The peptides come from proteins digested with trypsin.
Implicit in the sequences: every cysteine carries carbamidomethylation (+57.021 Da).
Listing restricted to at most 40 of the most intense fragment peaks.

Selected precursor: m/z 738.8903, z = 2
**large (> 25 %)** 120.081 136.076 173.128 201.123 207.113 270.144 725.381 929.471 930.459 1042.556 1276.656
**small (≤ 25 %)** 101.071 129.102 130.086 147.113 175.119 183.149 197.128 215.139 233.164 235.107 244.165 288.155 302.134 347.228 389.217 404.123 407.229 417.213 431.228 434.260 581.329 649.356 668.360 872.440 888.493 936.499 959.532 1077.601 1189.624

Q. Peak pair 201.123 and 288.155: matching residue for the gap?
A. Gap of 87.032 observed, consistent with residue mass 87.032 for serine (S).

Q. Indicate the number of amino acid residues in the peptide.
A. Residue count: 14.

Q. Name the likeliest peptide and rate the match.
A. TVSFIGFGSFSTVK, firm

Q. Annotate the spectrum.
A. 120.081 [imm(F)], 129.102 [y1-H2O], 130.086 [y1-NH3], 147.113 [y1], 173.128 [a2], 201.123 [b2], 207.113 [int(SF-CO)], 235.107 [int(SF)], 270.144 [b3-H2O], 288.155 [b3], 347.228 [y3], 417.213 [b4-H2O], 434.260 [y4], 581.329 [y5], 668.360 [y6], 725.381 [y7], 929.471 [y9], 1042.556 [y10], 1189.624 [y11], 1276.656 [y12]